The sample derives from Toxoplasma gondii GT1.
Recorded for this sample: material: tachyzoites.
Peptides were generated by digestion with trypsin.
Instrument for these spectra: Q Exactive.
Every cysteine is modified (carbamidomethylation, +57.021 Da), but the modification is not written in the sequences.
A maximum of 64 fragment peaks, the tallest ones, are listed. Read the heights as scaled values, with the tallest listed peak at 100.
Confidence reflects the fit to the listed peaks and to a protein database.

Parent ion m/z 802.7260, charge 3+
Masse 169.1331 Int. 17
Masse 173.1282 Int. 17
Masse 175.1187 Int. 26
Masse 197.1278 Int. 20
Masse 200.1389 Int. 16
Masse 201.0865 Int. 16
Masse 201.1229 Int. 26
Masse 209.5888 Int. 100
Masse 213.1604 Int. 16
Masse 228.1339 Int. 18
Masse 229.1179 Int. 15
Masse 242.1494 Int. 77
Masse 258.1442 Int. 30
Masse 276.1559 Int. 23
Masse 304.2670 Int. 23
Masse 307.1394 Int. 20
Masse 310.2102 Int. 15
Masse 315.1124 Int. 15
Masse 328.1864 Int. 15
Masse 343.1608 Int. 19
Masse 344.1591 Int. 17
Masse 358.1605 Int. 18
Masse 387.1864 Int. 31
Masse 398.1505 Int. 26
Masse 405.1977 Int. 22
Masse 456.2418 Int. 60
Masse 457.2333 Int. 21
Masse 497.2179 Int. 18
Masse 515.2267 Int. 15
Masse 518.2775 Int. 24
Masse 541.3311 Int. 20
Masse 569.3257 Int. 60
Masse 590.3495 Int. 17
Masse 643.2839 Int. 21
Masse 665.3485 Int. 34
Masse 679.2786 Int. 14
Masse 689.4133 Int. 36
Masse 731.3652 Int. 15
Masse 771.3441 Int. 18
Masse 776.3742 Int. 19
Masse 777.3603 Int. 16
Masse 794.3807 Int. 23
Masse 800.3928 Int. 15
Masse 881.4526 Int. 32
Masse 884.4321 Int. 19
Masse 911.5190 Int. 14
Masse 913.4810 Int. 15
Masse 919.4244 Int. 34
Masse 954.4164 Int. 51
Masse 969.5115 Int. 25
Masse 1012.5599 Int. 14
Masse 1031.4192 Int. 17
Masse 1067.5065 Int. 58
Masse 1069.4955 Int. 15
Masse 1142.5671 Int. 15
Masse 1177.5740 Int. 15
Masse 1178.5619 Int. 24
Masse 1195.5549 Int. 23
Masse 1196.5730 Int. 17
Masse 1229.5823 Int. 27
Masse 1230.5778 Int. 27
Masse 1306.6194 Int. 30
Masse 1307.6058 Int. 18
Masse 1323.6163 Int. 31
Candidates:
#1 IQVDIPGCTVQQLCEFLEEK (99%)
Modified residues: only the fixed ones | Molecular formula: C104H168N26O35S2 | Theoretical neutral mass: 2405.1607 Da | Error: -1.9 ppm | Matched intensity: 51% | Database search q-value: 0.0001 | Organism: Toxoplasma gondii | Neutral mass: 2405.156 Da | Stretches of unproven order: I1-Q2, V3-D4, P6-V10, E19-K20
Peak identities: 173.1282 internal-TV-CO, 200.1389 internal-QV-CO, 201.1229 internal-TV, 228.1339 internal-QV, 229.1179 internal-DI, 242.1494 b2, 258.1442 y2-H2O, 276.1559 y2, 315.1124 internal-PGC, 328.1864 internal-VDI, 343.1608 internal-QVD, 387.1864 y3-H2O, 405.1977 y3, 456.2418 b4, 515.2267 internal-PGCTV, 518.2775 y4, 541.3311 a5, 569.3257 b5, 643.2839 internal-PGCTVQ, 665.3485 y5, 776.3742 y6-H2O, 777.3603 y6-NH3, 794.3807 y6, 919.4244 y15^2, 954.4164 y7, 1067.5065 y8, 1195.5549 y9, 1323.6163 y10